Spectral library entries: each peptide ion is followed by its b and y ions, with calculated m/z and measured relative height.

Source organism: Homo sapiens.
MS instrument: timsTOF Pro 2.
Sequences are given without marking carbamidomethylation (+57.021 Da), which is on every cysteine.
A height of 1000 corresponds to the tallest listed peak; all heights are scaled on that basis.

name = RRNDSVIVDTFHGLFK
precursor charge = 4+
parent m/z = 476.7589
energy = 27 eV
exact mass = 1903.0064
271.643 / 211 = b4(2+)
294.181 / 331 = y2
301.176 / 222 = y5(2+)
315.159 / 292 = b5(2+)
364.694 / 143 = b6(2+)
407.265 / 160 = y3
421.236 / 382 = b7(2+)
425.235 / 247 = y7(2+)
464.287 / 200 = y4
470.770 / 386 = b8(2+)
482.748 / 254 = y8(2+)
528.283 / 1000 = b9(2+)
532.282 / 213 = y9(2+)
542.279 / 107 = b4
578.807 / 458 = b10(2+)
601.346 / 488 = y5
638.358 / 181 = y11(2+)
652.341 / 401 = b11(2+)
728.380 / 179 = b6
748.414 / 183 = y6
749.381 / 175 = b13(2+)
796.409 / 130 = y14(2+)
841.464 / 241 = b7
849.462 / 141 = y7
964.489 / 126 = y8
1063.557 / 141 = y9
1156.607 / 111 = b10
$$$$

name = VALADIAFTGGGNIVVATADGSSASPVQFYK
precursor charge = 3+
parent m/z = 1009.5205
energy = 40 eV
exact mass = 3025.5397
284.197 / 1000 = b3
959.520 / 337 = b10
1006.010 / 417 = y20(2+)
1016.541 / 508 = b11
1034.521 / 462 = y21(2+)
1222.608 / 233 = y25(2+)
1279.150 / 325 = y26(2+)
1372.182 / 742 = y28(2+)
1428.724 / 162 = y29(2+)
$$$$

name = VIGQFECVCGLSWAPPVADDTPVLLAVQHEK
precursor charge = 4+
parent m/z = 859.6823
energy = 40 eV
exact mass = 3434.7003
276.155 / 877 = y2
356.193 / 1000 = y6(2+)
398.240 / 543 = b4
413.214 / 928 = y3
469.277 / 775 = y8(2+)
541.273 / 551 = y4
640.341 / 819 = y5
675.375 / 616 = y12(2+)
711.378 / 449 = y6
824.462 / 304 = y7
834.381 / 391 = b7
866.467 / 753 = y16(2+)
914.994 / 920 = y17(2+)
933.450 / 572 = b8
937.547 / 602 = y8
950.512 / 717 = y18(2+)
1036.615 / 283 = y9
1043.552 / 319 = y19(2+)
1093.480 / 65 = b9
1133.668 / 565 = y10
1150.502 / 174 = b10
1172.121 / 674 = y22(2+)
1263.586 / 551 = b11
1350.618 / 609 = b12
1607.734 / 181 = b14
$$$$

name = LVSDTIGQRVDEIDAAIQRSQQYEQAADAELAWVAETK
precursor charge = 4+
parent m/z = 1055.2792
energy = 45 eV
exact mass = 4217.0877
377.203 / 428 = y3
415.219 / 366 = b4
448.240 / 288 = y4
547.309 / 428 = y5
652.330 / 494 = y12(2+)
657.338 / 522 = b12(2+)
733.388 / 428 = y6
751.878 / 576 = y14(2+)
804.425 / 761 = y7
806.912 / 407 = b15(2+)
814.430 / 206 = b8
816.399 / 309 = y15(2+)
842.431 / 494 = b16(2+)
897.931 / 428 = y16(2+)
917.509 / 288 = y8
963.002 / 292 = b18(2+)
970.532 / 185 = b9
1041.053 / 519 = b19(2+)
1046.552 / 111 = y9
1069.505 / 490 = y19(2+)
1069.600 / 144 = b10
1084.569 / 432 = b20(2+)
1117.589 / 218 = y10
1148.598 / 383 = b21(2+)
1184.627 / 453 = b11
1211.585 / 206 = y21(2+)
1212.628 / 424 = b22(2+)
1232.616 / 321 = y11
1268.127 / 395 = y22(2+)
1294.159 / 300 = b23(2+)
1303.646 / 333 = y23(2+)
1303.653 / 169 = y12
1339.164 / 387 = y24(2+)
1358.680 / 230 = b24(2+)
1374.690 / 1000 = y13
1422.710 / 45 = b25(2+)
1458.228 / 370 = b26(2+)
1502.749 / 243 = y14
$$$$

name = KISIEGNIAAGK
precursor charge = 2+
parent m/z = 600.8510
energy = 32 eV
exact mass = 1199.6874
242.186 / 244 = b2
275.171 / 210 = y3
329.218 / 295 = b3
346.208 / 259 = y4
459.293 / 140 = y5
571.345 / 280 = b5
573.336 / 205 = y6
630.357 / 401 = y7
742.409 / 135 = b7
759.400 / 191 = y8
855.493 / 196 = b8
872.484 / 179 = y9
926.531 / 56 = b9
959.516 / 1000 = y10
997.568 / 196 = b10
1054.589 / 116 = b11
1072.600 / 227 = y11
$$$$

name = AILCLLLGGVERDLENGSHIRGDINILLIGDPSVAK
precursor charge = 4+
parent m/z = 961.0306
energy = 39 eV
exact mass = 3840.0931
458.243 / 370 = b4
501.303 / 234 = y5
506.806 / 643 = y10(2+)
616.330 / 364 = y6
673.352 / 377 = y7
684.411 / 468 = b6
786.436 / 649 = y8
797.495 / 480 = b7
854.517 / 513 = b8
899.520 / 714 = y9
966.057 / 234 = y18(2+)
1012.604 / 500 = y10
1024.533 / 1000 = b19(2+)
1038.084 / 876 = y20(2+)
1081.075 / 468 = b20(2+)
1095.105 / 461 = y21(2+)
1159.627 / 428 = y22(2+)
1415.256 / 344 = b26(2+)
1471.798 / 474 = b27(2+)
$$$$

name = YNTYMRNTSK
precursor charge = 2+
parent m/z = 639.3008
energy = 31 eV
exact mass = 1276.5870
234.145 / 1000 = y2
278.114 / 412 = b2
379.161 / 378 = b3
605.337 / 439 = y5
736.377 / 547 = y6
829.366 / 378 = b6
899.440 / 250 = y7
1000.488 / 270 = y8
1114.531 / 284 = y9
1131.489 / 358 = b9
$$$$

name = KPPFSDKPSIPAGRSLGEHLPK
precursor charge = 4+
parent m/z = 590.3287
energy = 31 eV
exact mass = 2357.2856
226.155 / 740 = b2
244.166 / 553 = y2
336.671 / 807 = b6(2+)
470.276 / 287 = b4
494.309 / 560 = y4
557.308 / 620 = b5
582.828 / 880 = y11(2+)
631.354 / 633 = y12(2+)
672.335 / 640 = b6
680.373 / 493 = y6
687.896 / 894 = y13(2+)
731.412 / 1000 = y14(2+)
779.939 / 353 = y15(2+)
800.430 / 240 = b7
901.500 / 847 = y17(2+)
932.999 / 513 = b18(2+)
945.016 / 493 = y18(2+)
984.515 / 180 = b9
1001.529 / 527 = b19(2+)
1018.550 / 393 = y19(2+)
1097.599 / 67 = b10
1194.652 / 480 = b11
1261.701 / 167 = y12
$$$$

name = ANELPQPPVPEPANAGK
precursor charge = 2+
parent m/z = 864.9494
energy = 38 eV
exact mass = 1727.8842
315.130 / 587 = b3
428.214 / 570 = b4
653.325 / 1000 = b6
686.347 / 372 = y7
783.400 / 390 = y8
946.499 / 640 = b9
1076.573 / 692 = y11
1172.595 / 52 = b11
1301.685 / 477 = y13
$$$$

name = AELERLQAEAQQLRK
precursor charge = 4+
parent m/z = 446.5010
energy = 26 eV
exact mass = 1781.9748
303.214 / 150 = y2
356.703 / 308 = b6(2+)
372.230 / 242 = y6(2+)
416.298 / 331 = y3
420.732 / 533 = b7(2+)
436.751 / 167 = y7(2+)
443.214 / 144 = b4
456.251 / 363 = b8(2+)
472.270 / 135 = y8(2+)
520.772 / 340 = b9(2+)
536.299 / 72 = y9(2+)
544.357 / 968 = y4
599.315 / 265 = b5
670.891 / 418 = y11(2+)
672.415 / 617 = y5
712.399 / 288 = b6
735.413 / 427 = y12(2+)
740.891 / 504 = b13(2+)
743.452 / 1000 = y6
791.955 / 360 = y13(2+)
840.457 / 334 = b7
856.476 / 233 = y14(2+)
872.495 / 585 = y7
911.495 / 363 = b8
943.532 / 208 = y8
1040.537 / 135 = b9
1184.675 / 222 = y10
$$$$